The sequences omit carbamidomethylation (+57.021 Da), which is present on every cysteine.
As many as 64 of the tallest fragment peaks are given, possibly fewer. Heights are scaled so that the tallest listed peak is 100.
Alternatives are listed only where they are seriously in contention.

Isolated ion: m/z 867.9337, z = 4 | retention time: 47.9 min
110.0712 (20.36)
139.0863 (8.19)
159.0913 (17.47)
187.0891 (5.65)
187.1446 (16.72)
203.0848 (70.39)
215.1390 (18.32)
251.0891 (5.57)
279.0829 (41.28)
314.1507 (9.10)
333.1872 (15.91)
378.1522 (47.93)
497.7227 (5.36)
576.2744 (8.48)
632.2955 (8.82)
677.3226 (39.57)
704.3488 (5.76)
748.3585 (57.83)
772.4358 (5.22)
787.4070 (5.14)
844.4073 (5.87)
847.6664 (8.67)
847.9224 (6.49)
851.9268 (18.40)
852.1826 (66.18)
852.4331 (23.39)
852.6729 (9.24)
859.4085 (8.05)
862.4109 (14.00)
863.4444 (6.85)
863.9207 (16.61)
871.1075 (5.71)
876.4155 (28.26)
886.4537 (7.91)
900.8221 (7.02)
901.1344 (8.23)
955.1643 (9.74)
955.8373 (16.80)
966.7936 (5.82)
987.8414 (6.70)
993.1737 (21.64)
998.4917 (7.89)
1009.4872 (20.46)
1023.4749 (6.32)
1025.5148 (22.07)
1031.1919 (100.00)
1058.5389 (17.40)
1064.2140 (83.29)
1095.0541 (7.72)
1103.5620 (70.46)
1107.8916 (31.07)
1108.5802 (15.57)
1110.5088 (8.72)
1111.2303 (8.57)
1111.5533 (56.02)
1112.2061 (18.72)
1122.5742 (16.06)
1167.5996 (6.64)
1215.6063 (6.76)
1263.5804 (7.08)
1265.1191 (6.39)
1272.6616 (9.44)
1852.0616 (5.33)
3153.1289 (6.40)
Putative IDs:
1. M(ox)MVNNYRPLQPLMNRKVWASFQATNEGTR (more likely than not, 65%)
2. MM(ox)VNNYRPLQPLMNRKVWASFQATNEGTR (less likely, 30%)
Too few site-determining ions to place the modification firmly.
Species: Homo sapiens | Neutral mass: 3467.706 Da
Peak assignments (best match): {"imm W": 159.0913, "a2": 251.0891, "b2": 279.0829, "b3-CH4SO": 314.1507, "y3": 333.1872, "b3": 378.1522, "y5": 576.2744, "b10 2+": 632.2955, "y6": 677.3226, "y7": 748.3585, "p-CH4SO 4+": 851.9268, "p-CH4SO 4+ isotope": 852.1826, "p-CH4SO 4+ 2nd isotope": 852.4331, "y8": 876.4155, "y23 3+": 900.8221, "y24 3+": 955.1643, "y25 3+": 993.1737, "y17 2+": 998.4917, "y9": 1023.4749, "y26 3+": 1031.1919, "y27 3+": 1064.2140, "y19-NH3 2+": 1095.0541, "y19 2+": 1103.5620, "y28 3+": 1107.8916, "y10": 1110.5088, "y20 2+": 1167.5996, "y21-NH3 2+": 1215.6063, "b10": 1263.5804, "y22 2+": 1272.6616}

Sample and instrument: The specimen is from Homo sapiens. The peptides come from proteins digested with trypsin. Fragment ions were generated by HCD.